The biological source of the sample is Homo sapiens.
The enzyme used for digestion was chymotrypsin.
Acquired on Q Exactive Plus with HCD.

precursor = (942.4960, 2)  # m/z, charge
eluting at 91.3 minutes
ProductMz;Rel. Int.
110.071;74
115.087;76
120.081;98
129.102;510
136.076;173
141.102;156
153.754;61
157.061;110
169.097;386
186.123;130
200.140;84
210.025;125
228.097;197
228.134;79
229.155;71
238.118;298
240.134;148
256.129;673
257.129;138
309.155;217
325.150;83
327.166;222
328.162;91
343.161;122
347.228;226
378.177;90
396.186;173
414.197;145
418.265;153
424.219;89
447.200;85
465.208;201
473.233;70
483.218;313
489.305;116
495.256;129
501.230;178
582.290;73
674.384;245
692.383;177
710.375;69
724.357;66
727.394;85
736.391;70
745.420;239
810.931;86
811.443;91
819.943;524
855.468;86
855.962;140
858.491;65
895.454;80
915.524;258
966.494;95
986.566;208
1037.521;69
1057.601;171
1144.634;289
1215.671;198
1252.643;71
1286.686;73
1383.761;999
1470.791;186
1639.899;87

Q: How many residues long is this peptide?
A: Peptide length = 22 residues.

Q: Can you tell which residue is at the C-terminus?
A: L/I, leucine or isoleucine.

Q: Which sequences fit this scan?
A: SSAPASPAASAAGLAGQAAKSL (0.99)

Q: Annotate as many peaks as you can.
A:
y16	1383.76
SAP internal	256.13
y19++	819.94
AP internal	169.10
b6-H2O	483.22
SAP-H2O internal	238.12
y13	1144.63
y10	915.52
y7	674.38
y8	745.42
y3	347.23
SAPA internal	327.17
y11	986.57
y14	1215.67
b3-H2O	228.10
y17	1470.79
b6	501.23
y16++	692.38
b5-H2O	396.19
y12	1057.60
AP-CO internal	141.10
y4	418.27
APA internal	240.13
b5	414.20
y20++ isotope	855.96
PASPAA internal	495.26
b4	343.16
y5	489.31
b2-H2O	157.06
AGQA internal	328.16
PASPA internal	424.22
y20++	855.47
y19-H2O++	810.93
y17-NH3++	727.39
AK internal	200.14
b4-H2O	325.15
a6	473.23

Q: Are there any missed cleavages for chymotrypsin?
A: Yes, 1; the enzyme did not cut after L14.

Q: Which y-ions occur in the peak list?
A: y3, y4, y5, y7, y8, y10, y11, y12, y13, y14, y16, y17, y19 and y20.